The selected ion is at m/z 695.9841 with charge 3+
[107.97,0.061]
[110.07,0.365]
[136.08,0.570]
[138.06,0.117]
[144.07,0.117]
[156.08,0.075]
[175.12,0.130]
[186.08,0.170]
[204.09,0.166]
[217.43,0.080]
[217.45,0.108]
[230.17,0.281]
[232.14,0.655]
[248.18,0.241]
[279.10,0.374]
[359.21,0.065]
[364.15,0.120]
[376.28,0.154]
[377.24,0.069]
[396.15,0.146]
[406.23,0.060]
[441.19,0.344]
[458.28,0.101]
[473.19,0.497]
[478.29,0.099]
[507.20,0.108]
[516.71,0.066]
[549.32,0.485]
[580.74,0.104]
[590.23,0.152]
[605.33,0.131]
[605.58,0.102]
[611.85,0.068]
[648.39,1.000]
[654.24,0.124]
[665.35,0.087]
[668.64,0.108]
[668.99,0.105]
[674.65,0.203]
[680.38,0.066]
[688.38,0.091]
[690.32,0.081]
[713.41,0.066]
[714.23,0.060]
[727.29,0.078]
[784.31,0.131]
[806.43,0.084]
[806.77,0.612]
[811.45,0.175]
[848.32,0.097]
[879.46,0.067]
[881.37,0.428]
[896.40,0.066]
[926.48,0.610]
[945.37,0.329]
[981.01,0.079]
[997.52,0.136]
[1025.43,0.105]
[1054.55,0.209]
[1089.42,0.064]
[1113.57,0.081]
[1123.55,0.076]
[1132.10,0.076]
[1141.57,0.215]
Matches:
#1 [TMT6plex]-FTAVYDAGSPGHM[Oxidation]C[Carbamidomethyl]DGR (0.99)
Modified residues: a TMT 6/10/11-plex tag on the N-terminus, oxidation on M13 and carbamidomethylation on C14
Calculated mass: 2084.9247 Da
Precursor error: +2.8 ppm
Intensity explained: 71%
Bond coverage: 15 of 16
Residues whose order the peaks leave open: C14-D15
Marked peaks: 175.12 [y1] | 232.14 [y2] | 507.20 [y4] | 654.24 [y5] | 396.15 [y6^2+] | 848.32 [y7] | 945.37 [y8] | 473.19 [y8^2+] | 516.71 [y9^2+] | 1089.42 [y10] | 580.74 [y11^2+] | 377.24 [b1] | 478.29 [b2] | 549.32 [b3] | 648.39 [b4] | 811.45 [b5] | 926.48 [b6] | 997.52 [b7] | 1054.55 [b8] | 1141.57 [b9] | 590.23 [y5-CH4SO] | 727.29 [y6-CH4SO] | 364.15 [y6-CH4SO^2+] | 784.31 [y7-CH4SO] | 881.37 [y8-CH4SO] | 441.19 [y8-CH4SO^2+] | 1123.55 [b9-H2O] | 674.65 [p-CH4SO^3+] | 690.32 [p-NH3^3+] | 279.10 [internal-YD] | 714.23 [internal-PGHM[Oxidation]C[Carbamidomethyl]D] | 110.07 [imm. H] | 136.08 [imm. Y] | 230.17 [cleaved tag]

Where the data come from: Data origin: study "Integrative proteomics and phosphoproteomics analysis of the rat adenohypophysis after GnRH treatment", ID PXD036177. Source species: Rattus norvegicus. Experimental condition: material: adenohypophysis; multiplexed conditions: negative control and GnRH (gonadorelin) treated. Proteins were cut into peptides with trypsin. Setup: Q Exactive HF, HCD.